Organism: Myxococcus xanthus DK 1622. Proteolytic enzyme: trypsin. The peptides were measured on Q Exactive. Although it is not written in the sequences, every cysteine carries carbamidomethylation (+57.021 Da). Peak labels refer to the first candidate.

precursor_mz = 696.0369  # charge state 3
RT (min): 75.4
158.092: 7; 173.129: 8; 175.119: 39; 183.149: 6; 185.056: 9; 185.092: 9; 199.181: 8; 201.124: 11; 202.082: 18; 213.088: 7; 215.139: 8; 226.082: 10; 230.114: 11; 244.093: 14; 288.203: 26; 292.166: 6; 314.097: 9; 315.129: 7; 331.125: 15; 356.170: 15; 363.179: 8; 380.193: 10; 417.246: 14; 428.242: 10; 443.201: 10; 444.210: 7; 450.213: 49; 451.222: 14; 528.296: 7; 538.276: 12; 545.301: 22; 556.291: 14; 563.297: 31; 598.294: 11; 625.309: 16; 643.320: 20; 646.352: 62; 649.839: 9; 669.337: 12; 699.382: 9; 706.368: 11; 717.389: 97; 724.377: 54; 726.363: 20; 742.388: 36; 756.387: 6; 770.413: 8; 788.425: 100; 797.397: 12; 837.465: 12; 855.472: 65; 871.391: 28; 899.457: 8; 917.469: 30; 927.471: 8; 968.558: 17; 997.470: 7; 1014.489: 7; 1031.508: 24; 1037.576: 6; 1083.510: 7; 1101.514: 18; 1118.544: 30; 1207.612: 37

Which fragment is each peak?
y1 (175.119), y2 (288.203), y3 (417.246), y4 (545.301), y5 (646.352), y6 (717.389), y7 (788.425), y8 (917.469), y9 (1031.508), y10 (1118.544), b3 (356.170), b4 (443.201), b5 (556.291), b6 (643.320), b7 (742.388), b8 (855.472), b8(2+) (428.242), b9 (968.558), b10(2+) (528.296), b12(2+) (649.839), y1-17 (158.092), y6-18 (699.382), y7-18 (770.413), y8-18 (899.457), y9-17 (1014.489), y10-17 (1101.514), b5-18 (538.276), b6-18 (625.309), b7-18 (724.377), b8-18 (837.465), b10-18 (1037.576), int(SL-28) (173.129), int(SL) (201.124), int(SN) (202.082), int(NE-18) (226.082), int(TQ) (230.114), int(NE) (244.093), int(NEA) (315.129), int(SNE) (331.125), int(LSNE) (444.210)

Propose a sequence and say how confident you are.
AFHSLSVLLSNEAATQELR - 99%
Looks chimeric with: LEHAFASDPSSAAYKPLAEAYLSMGR (4+), giving y3 (363.179), b3 (380.193), y4 (450.213), y5 (563.297), b6 (669.337), y6 (726.363), y7 (797.397), b8 (871.391), y9 (997.470), y11 (1207.612)